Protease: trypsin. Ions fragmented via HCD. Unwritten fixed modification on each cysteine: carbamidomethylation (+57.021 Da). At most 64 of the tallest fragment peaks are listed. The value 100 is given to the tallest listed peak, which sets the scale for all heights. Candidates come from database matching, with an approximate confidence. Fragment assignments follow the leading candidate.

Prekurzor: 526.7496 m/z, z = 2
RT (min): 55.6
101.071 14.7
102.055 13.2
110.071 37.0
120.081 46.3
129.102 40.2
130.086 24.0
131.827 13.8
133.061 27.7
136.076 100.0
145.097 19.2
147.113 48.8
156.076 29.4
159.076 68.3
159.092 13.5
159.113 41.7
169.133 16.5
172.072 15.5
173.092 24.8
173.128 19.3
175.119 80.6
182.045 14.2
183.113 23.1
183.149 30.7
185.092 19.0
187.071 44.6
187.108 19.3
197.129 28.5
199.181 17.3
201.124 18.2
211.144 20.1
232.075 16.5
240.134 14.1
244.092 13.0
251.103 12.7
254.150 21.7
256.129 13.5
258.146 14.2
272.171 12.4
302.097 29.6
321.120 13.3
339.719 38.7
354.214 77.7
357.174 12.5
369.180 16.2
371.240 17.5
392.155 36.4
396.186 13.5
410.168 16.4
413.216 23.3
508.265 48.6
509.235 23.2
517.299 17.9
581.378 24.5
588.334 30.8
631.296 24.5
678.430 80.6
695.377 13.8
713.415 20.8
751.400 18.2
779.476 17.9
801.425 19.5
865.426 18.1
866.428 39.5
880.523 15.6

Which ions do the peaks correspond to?
147.113 y1 +K; 517.299 y5; 588.334 y6 +A; 751.400 y7 +Y; 866.428 y8 +D; 187.071 b2 +DA; 302.097 b3 +D; 129.102 y1-H2O; 130.086 y1-NH3; 258.146 y2-H2O; 159.076 a2; 102.055 E immonium; 136.076 Y immonium

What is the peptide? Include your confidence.
DADYAGAIEK (confidence 99%)

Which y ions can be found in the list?
y1, y5, y6, y7 and y8.

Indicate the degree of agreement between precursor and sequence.
Expected m/z 526.7484; deviation +2.3 ppm.

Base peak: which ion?
The ion Y immonium accounts for m/z 136.076: the immonium ion of tyrosine.

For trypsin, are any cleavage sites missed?
No, none.